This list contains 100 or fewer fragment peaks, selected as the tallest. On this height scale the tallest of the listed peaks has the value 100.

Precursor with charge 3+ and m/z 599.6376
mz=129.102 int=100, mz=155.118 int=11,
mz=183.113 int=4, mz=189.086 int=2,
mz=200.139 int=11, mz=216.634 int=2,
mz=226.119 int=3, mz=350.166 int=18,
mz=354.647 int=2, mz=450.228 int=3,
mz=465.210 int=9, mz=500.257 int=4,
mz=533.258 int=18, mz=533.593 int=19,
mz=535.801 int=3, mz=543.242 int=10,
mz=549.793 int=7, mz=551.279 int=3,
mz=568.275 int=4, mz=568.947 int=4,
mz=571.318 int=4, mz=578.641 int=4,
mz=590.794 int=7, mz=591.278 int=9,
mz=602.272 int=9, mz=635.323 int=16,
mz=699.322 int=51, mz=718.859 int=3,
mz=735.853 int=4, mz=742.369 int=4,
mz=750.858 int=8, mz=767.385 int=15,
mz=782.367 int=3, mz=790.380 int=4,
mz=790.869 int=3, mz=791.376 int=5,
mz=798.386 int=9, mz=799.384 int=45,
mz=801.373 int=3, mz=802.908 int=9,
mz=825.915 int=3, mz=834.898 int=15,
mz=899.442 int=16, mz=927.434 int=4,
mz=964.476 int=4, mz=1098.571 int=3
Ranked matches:
1) KAPTTQDKEVPHNM[Oxidation]GK: firm
Modifications: oxidation on M14 | Molecular formula: C75H125N23O26S | Error: +1.3 ppm | Explained intensity: 81% | Bond coverage: 9 of 15 | Protein match: Protein kinase C (100116629, A0A7M7LQG2) | Location: 321-336 | Observed mass: 1795.891 Da
Annotation:
129.102  y1-H2O
699.322  y6
799.384  y14^2
533.593  y14^3+i
350.166  y6^2
533.258  y14^3
635.323  y6-CH4SO
767.385  y14-CH4SO^2
834.898  y15^2
200.139  b2
543.242  internal PTTQD
802.908  y15-CH4SO^2
465.210  y4
602.272  y5
798.386  y7
750.858  y13^2
549.793  b10^2
791.376  y14-NH3^2+i
500.257  b9^2
742.369  b7
790.380  y14-H2O^2
927.434  y8
183.113  b2-NH3
790.869  y14-NH3^2
1098.571  b10
718.859  y13-CH4SO^2

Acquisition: Sample origin: Nasonia vitripennis. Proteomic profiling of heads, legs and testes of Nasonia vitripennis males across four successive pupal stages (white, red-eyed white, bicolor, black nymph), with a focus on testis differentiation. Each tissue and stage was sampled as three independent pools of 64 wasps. enzyme=trypsin. The data come from Q Exactive HF.